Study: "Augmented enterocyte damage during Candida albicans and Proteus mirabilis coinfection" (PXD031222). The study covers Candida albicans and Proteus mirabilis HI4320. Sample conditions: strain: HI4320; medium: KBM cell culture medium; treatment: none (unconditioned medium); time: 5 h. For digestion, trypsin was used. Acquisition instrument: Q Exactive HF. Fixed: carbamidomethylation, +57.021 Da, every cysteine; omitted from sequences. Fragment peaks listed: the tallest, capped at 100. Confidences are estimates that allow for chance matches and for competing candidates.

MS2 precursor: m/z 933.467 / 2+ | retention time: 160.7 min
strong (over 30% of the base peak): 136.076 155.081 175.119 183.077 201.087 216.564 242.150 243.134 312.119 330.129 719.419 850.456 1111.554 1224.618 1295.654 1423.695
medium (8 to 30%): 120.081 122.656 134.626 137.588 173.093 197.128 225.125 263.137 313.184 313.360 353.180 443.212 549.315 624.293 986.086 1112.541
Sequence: EAELQAICTMGINLFR
P(correct): 99%
Molecular formula: C80H132N22O25S2
Calculated mass: 1864.9175 Da
Matched intensity: 67%
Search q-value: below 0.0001
Source protein: Methionine--tRNA ligase (metG, B4ESY6)
Location: 470-485
Measured neutral mass: 1864.919 Da
Assigned peaks:
mz,ion
120.081,Imm-F
173.093,a2
175.119,y1
183.077,b2-18
201.087,b2
225.125,int(EL-18)
242.150,int(LQ)
243.134,int(EL)
312.119,b3-18
313.184,int(LQA)
330.129,b3
443.212,b4
549.315,y4
624.293,b6-18
719.419,y6
850.456,y7
1224.618,y10
1295.654,y11
1423.695,y12